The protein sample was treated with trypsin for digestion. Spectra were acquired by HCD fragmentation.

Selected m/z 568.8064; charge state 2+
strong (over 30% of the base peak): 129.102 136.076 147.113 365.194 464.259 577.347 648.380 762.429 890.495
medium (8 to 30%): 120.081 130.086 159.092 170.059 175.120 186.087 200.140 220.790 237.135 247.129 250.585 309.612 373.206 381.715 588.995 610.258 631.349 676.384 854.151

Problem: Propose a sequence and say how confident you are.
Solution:
#1 NIHVIANQLD (secure, 98%)

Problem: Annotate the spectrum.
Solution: 247.129 (y2); 365.194 (b3); 464.259 (b4); 577.347 (b5); 648.380 (b6); 762.429 (b7); 381.715 (b7++); 890.495 (b8); 631.349 (b6-NH3); 373.206 (b7-NH3++); 200.140 (a2); 186.087 (AN internal); 237.135 (HV internal)

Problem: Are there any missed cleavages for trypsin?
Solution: No.

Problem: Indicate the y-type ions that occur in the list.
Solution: y2.

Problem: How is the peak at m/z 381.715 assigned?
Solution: The signal at m/z 381.715 is annotated b7++: the first 7 residues (NIHVIAN), charge 2+.